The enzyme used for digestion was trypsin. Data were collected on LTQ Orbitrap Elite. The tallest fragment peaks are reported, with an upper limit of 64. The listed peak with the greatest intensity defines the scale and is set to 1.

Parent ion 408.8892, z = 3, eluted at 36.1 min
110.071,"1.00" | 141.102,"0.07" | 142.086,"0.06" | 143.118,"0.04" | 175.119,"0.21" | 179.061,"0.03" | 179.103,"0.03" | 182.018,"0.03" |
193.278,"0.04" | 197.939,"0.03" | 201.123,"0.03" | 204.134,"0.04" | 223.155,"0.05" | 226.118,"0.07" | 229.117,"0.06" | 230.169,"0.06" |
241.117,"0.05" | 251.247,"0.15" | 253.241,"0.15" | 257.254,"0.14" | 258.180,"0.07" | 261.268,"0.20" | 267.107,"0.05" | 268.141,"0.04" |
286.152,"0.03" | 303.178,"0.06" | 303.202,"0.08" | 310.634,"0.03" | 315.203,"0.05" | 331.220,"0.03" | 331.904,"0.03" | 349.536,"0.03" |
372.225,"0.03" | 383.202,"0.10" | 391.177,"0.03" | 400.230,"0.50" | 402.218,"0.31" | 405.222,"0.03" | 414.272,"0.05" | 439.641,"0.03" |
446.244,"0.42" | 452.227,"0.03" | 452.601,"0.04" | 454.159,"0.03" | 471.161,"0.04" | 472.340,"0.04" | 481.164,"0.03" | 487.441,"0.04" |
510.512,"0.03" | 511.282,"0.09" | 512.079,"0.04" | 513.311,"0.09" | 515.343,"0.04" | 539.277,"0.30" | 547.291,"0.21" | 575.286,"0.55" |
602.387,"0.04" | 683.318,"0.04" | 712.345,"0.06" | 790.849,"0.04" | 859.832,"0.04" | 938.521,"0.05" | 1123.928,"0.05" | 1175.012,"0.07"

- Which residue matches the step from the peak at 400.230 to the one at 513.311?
  For a gap of 113.081, the match is leucine or isoleucine (L/I), with residue mass 113.084.

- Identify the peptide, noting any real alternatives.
  [TMT6plex]-TDEHLPQR
P(correct): 99%

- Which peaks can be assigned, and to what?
  110.071 is immonium H | 175.119 is y1+ | 226.118 is int. PQ | 230.169 is cleaved tag | 267.107 is int. EH | 286.152 is y2-NH3+ | 303.178 is y2+ | 331.220 is b1+ | 383.202 is y3-NH3+ | 400.230 is y3+ | 446.244 is b2+ | 513.311 is y4+ | 547.291 is a3+ | 575.286 is b3+ | 712.345 is b4+

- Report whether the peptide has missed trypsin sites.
  No site was missed.

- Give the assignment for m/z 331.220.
  m/z 331.220 is labelled b1+, which refers to the first residue (T), charge 1+.

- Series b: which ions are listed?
  b1, b2, b3 and b4.